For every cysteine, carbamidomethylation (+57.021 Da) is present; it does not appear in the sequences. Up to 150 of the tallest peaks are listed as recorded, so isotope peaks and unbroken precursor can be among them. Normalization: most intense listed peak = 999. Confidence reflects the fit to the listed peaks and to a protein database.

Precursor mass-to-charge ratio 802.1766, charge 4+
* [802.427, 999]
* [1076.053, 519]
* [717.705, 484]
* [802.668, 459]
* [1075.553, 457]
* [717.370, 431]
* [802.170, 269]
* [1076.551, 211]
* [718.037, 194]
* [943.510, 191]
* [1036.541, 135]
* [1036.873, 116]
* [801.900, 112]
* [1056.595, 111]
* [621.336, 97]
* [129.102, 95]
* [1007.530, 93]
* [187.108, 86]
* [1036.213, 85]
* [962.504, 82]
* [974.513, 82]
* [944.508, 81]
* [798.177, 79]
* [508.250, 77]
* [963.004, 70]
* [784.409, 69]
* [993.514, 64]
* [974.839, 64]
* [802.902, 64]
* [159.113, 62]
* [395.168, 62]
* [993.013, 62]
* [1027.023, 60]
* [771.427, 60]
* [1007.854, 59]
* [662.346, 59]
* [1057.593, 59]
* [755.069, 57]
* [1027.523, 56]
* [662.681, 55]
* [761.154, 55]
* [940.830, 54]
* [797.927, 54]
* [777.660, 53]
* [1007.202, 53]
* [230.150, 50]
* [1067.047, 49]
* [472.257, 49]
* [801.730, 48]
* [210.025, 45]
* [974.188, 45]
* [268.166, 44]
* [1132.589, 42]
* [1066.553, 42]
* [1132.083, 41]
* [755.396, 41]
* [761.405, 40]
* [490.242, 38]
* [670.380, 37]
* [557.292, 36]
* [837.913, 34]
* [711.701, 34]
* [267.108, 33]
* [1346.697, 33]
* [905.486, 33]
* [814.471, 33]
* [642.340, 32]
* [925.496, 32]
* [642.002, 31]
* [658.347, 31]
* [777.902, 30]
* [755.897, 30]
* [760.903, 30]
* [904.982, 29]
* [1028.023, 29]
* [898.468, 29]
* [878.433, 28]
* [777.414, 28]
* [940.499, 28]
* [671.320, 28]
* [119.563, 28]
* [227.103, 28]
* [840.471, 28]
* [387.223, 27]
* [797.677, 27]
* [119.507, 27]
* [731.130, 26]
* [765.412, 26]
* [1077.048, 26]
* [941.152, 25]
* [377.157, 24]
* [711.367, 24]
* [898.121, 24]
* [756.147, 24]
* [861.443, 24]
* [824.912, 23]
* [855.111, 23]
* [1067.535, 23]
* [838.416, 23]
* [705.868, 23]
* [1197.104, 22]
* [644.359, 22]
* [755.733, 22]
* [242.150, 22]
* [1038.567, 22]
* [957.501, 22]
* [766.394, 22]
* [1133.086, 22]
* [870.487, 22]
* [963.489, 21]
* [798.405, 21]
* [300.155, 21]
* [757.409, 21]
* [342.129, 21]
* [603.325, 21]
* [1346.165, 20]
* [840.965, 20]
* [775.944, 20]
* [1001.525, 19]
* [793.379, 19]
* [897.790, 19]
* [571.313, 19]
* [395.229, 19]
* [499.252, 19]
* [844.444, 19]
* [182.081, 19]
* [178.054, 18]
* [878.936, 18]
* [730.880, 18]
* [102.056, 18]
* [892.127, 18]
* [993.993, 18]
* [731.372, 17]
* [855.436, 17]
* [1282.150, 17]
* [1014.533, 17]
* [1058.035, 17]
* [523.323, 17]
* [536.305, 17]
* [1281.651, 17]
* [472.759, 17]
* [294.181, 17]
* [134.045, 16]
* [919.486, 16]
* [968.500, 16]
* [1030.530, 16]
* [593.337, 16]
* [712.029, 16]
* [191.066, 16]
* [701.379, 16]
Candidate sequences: {"VSVTKEGLELPEDEEEKKKQEEKKTKF": "very strong"}
Mods: none | Molecular formula: C140H233N35O50 | Theoretical neutral mass: 3204.6766 Da | Precursor mass error: +0.2 ppm | Source protein: Heat shock protein HSP 90-alpha (HSP90AA1, P07900) | Protein's organism: Homo sapiens | Residues whose order the peaks leave open: E16-Q20, E21-K23, K26-F27
Assignments: 102.06 Imm-E; 159.11 a2; 187.11 b2; 227.10 PE internal; 230.15 TK internal; 268.17 b3-H2O; 294.18 y2; 300.16 EGL internal; 342.13 PED internal; 387.22 b4; 395.23 y3; 472.26 b9++; 472.76 b9++ isotope; 523.32 y4; 642.00 y15+++; 642.34 y15+++ isotope; 644.36 b6; 701.38 b7; 717.37 y17+++; 717.71 y17+++ isotope; 718.04 y17+++ 2nd isotope; 730.88 y24++++; 731.13 y24++++ isotope; 755.07 y18+++; 766.39 b20+++; 775.94 y12++; 777.41 y26++++; 777.66 y26++++ isotope; 797.68 precursor-H2O++++; 797.93 precursor-NH3++++; 798.18 precursor-NH3++++ isotope; 802.17 precursor++++; 814.47 b8; 840.47 y13++; 840.97 y13++ isotope; 897.79 y22+++; 898.12 y22+++ isotope; 904.98 y14++; 905.49 y14++ isotope; 925.50 b9-H2O; 940.50 y23+++; 940.83 y23+++ isotope; 943.51 b9; 944.51 b9 isotope; 962.50 y15++; 963.00 y15++ isotope; 974.19 y24+++; 1007.20 y25+++; 1007.53 y25+++ isotope; 1027.02 y16++; 1027.52 y16++ isotope; 1028.02 y16++ 2nd isotope; 1036.21 y26+++; 1036.54 y26+++ isotope; 1036.87 y26+++ 2nd isotope; 1038.57 b10-H2O; 1056.60 b10; 1057.59 b10 isotope; 1066.55 y17-H2O++; 1067.05 y17-H2O++ isotope; 1075.55 y17++; 1076.05 y17++ isotope; 1076.55 y17++ 2nd isotope; 1077.05 y17++ 3rd isotope; 1132.08 y18++; 1132.59 y18++ isotope; 1133.09 y18++ 2nd isotope; 1281.65 y21++; 1282.15 y21++ isotope; 1346.17 y22++

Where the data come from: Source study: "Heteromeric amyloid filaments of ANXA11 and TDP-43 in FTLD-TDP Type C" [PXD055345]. The sample is from Homo sapiens. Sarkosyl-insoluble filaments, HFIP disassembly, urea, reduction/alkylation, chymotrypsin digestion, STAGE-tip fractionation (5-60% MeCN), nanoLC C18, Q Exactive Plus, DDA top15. The proteins underwent chymotrypsin digestion. Fragmentation by HCD; spectra measured on Q Exactive Plus.